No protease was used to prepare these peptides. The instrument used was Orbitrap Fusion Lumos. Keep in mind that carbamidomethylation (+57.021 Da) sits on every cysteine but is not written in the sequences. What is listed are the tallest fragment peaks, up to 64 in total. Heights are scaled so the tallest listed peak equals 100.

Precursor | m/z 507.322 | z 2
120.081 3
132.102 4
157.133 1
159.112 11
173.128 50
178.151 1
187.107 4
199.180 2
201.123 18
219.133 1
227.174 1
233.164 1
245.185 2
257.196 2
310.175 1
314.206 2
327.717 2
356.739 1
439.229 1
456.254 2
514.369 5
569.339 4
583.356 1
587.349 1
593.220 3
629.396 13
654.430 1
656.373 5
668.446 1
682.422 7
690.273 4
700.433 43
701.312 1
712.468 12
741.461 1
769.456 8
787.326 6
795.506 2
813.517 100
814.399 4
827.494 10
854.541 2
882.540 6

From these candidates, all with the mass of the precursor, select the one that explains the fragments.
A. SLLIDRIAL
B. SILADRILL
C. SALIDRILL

(B)

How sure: near certain, 99%
Fragment annotation: 132.102 y1+, 173.128 a2+, 201.123 b2+, 227.174 y2-H2O+, 245.185 y2+, 314.206 b3+, 456.254 int LADR, 514.369 y4+, 629.396 y5+, 656.373 b6+, 682.422 y6-H2O+, 700.433 y6+, 741.461 a7+, 769.456 b7+, 795.506 y7-H2O+, 813.517 y7+, 854.541 a8+, 882.540 b8+